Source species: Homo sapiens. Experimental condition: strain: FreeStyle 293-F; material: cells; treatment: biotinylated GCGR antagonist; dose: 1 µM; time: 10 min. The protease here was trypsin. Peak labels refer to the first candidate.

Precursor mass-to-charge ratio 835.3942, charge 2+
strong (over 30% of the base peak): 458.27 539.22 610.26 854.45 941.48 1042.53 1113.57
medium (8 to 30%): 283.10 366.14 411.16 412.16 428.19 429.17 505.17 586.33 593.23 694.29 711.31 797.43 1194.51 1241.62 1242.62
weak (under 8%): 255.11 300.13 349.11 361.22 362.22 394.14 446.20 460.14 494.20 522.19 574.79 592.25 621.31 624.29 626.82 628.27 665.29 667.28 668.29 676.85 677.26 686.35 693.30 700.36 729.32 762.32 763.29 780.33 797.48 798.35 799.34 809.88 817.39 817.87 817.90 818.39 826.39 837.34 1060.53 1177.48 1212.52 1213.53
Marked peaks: y3 +SVR = 361.22, y4 +P = 458.27, y5 +Q = 586.33, y6 +N = 700.36, y7 +P = 797.43, y8 +G = 854.45, y9 +S = 941.48, y10 +T = 1042.53, y11 +A = 1113.57, y12 +Q = 1241.62, y12(2+) = 621.31, b3 +[Carbamidomethyl]-ENQ = 429.17, b5 +QA = 628.27, b6 +T = 729.32, b11 = 1212.52, b2-H2O = 283.10, b3-H2O = 411.16, b4-H2O = 539.22, b5-H2O = 610.26, b6-H2O = 711.31, b7-H2O = 798.35, b11-H2O = 1194.51, precursor-H2O(2+) = 826.39, b11 13C = 1213.53, y12 13C = 1242.62
Sequence: [Carbamidomethyl]-ENQQATSGPNQPSVR (confidence 0.35); or E[Carbamidomethyl]NQQATSGPNQPSVR (confidence 0.25)
Neutral mass: 1668.774 Da